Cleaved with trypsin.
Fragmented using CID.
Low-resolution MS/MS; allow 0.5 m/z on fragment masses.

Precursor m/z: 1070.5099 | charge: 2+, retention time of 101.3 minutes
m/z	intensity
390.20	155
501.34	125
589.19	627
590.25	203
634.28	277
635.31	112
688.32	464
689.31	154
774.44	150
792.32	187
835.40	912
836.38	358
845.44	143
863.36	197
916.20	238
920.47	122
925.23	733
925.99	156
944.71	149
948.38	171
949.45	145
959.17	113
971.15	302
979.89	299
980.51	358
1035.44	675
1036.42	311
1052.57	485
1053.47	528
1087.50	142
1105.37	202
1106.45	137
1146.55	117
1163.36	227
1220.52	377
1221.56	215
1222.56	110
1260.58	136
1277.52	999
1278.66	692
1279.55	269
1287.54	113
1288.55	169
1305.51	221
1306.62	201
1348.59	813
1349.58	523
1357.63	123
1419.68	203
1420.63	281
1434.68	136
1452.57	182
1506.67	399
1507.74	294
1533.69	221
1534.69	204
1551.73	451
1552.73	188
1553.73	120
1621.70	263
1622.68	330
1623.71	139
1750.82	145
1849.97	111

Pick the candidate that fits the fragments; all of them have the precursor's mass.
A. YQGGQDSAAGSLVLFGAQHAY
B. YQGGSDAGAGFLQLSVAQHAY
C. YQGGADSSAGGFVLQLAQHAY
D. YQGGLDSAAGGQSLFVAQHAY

Answer: D, YQGGLDSAAGGQSLFVAQHAY. Count the b and y ions that match: 8 for A, 10 for B, 10 for C and 26 for D.

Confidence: secure
Peak annotations: 390.20 = y(3) +HAY, 589.19 = y(5) +AQ, 688.32 = y(6) +V, 835.40 = y(7) +F, 948.38 = y(8) +L, 1035.44 = y(9) +S, 1220.52 = y(11) +GQ, 1277.52 = y(12) +G, 1348.59 = y(13) +A, 1419.68 = y(14) +A, 1506.67 = y(15) +S, 1621.70 = y(16) +D, 925.23 = y(19)²⁺ +GGL, 634.28 = b(6), 792.32 = b(8) +SA, 863.36 = b(9) +A, 920.47 = b(10) +G, 1105.37 = b(12) +GQ, 1305.51 = b(14) +SL, 1452.57 = b(15) +F, 1551.73 = b(16) +V, 1622.68 = b(17) +A, 1750.82 = b(18) +Q, 1146.55 = y(10)-NH3, 1260.58 = y(12)-NH3, 845.44 = b(9)-H2O, 1087.50 = b(12)-H2O, 1287.54 = b(14)-H2O, 1288.55 = b(14)-NH3, 1434.68 = b(15)-H2O, 1533.69 = b(16)-H2O, 979.89 = b(20)²⁺ or y(20)-H2O²⁺, 590.25 = y(5) isotope, 635.31 = b(6) isotope, 689.31 = y(6) isotope, 836.38 = y(7) isotope, 1036.42 = y(9) isotope, 1106.45 = b(12) isotope, 1221.56 = y(11) isotope, 1278.66 = y(12) isotope, 1306.62 = b(14) isotope, 1349.58 = y(13) isotope, 1507.74 = y(15) isotope, 1552.73 = b(16) isotope, 1623.71 = b(17) isotope